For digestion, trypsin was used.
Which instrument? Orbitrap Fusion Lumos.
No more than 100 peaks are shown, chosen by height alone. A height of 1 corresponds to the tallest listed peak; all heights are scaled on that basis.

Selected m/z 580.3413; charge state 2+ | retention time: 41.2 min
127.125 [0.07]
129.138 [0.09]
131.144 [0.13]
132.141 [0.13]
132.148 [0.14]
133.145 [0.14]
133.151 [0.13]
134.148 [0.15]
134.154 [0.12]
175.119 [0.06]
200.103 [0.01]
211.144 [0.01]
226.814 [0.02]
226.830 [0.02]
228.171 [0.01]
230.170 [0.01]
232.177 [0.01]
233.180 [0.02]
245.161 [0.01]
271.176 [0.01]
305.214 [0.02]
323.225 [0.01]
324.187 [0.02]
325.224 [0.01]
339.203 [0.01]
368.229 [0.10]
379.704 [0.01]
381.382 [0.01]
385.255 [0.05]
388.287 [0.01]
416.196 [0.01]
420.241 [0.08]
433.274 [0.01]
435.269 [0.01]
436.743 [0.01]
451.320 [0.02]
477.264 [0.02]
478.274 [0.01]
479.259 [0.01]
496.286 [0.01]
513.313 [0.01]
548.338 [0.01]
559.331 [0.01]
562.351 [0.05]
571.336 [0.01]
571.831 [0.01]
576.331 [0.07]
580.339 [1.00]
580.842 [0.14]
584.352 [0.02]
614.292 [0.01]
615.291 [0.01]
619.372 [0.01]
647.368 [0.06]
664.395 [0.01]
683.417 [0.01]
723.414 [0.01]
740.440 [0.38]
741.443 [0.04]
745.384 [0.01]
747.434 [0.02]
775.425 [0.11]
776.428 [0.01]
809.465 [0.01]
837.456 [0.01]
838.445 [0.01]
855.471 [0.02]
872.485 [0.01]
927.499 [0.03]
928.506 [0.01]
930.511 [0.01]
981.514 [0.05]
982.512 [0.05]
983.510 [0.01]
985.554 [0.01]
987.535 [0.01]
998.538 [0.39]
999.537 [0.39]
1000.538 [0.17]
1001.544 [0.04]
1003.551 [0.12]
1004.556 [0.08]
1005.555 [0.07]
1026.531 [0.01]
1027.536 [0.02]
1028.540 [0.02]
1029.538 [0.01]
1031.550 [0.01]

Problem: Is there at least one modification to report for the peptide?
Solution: Yes - a TMTpro tag on the N-terminus and deamidation on N1.

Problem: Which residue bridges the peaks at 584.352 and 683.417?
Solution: Taking the difference yields 99.065, in agreement with valine (V), residue mass 99.068.

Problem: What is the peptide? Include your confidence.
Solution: [TMTpro]-N[Deamidated]GVAQPLR
Confidence in the match: secure, 99%

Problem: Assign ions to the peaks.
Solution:
- parent^2, 580.34
- y7, 740.44
- reporter ion, 134.15
- reporter ion, 133.15
- parent^2 13C, 580.84
- reporter ion, 132.15
- reporter ion, 131.14
- reporter ion, 133.15
- reporter ion, 132.14
- reporter ion, 134.15
- b5, 775.43
- y3-NH3, 368.23
- reporter ion, 129.14
- b1, 420.24
- b3, 576.33
- reporter ion, 127.13
- b4, 647.37
- y1, 175.12
- y3, 385.26
- y7 13C, 741.44
- b2, 477.26
- a5, 747.43
- whole tag, 305.21
- y5, 584.35
- internal PL, 211.14
- a3, 548.34
- b7, 985.55
- y2-NH3, 271.18
- y4, 513.31
- y7-NH3, 723.41
- parent-H2O^2, 571.34
- y4-NH3, 496.29
- y6, 683.42
- b5 13C, 776.43
- parent-NH3^2, 571.83
- internal AQ, 200.10
- b6, 872.49
- a4, 619.37
- internal QPL, 339.20

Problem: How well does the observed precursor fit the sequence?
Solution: The m/z calculates to 580.3414, so the error is -0.1 ppm.

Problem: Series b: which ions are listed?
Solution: b1, b2, b3, b4, b5, b6 and b7.

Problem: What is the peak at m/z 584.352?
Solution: The peak at m/z 584.352 comes from y5, that is, the last 5 residues (AQPLR), charge 1+.

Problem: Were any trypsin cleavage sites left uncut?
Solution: The peptide contains none.